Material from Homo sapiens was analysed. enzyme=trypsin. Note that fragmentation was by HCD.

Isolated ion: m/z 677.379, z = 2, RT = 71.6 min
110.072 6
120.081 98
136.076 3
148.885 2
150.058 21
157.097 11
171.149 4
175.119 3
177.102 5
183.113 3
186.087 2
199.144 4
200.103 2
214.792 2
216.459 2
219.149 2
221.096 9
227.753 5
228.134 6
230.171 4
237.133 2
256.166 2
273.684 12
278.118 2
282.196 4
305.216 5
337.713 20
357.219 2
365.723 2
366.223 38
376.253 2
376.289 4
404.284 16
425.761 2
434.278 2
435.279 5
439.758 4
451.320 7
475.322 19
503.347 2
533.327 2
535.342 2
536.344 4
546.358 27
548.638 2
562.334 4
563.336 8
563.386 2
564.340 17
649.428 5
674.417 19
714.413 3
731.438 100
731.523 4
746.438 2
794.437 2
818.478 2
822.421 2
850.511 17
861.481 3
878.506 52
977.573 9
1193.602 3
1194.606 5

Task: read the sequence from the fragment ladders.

At charge 2+, a precursor m/z of 677.379 gives a neutral mass of 1352.743 Da.

y series, C-terminal residue first, counted from water plus a proton (19.018):
y1 150.058: +131.040 = M
y2 221.096: +71.038 = A
y3 278.118: +57.022 = G
End of the y ladder to MH+: 1075.63 = an unassigned stretch

b ladder as read from the N-terminus, with a proton (1.007) as the base:
b1 404.284: +403.277 = V with the terminal +304.21
b2 475.322: +71.038 = A
b3 546.358: +71.036 = A
b4 674.417: +128.059 = Q
b5 731.438: +57.021 = G
b6 878.506: +147.068 = F
b7 977.573: +99.067 = V

Joining the ladders at b 977.573 and y 278.118: 99.07 = V

[TMTpro]-VAAQGFVVGAM, calculated mass 1352.745 Da, is the peptide that was matched.

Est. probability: 0.99
Assignments:
mz,ion
120.081,imm. F
150.058,y1
157.097,VG internal
171.149,VV-CO internal
186.087,QG internal
199.144,VV internal
200.103,AQ internal
221.096,y2
228.134,VGA internal
256.166,VVG internal
278.118,y3
305.216,intact tag
376.289,a1
404.284,b1
475.322,b2
546.358,b3
674.417,b4
714.413,b5-NH3
731.438,b5
850.511,a6
861.481,b6-NH3
878.506,b6
977.573,b7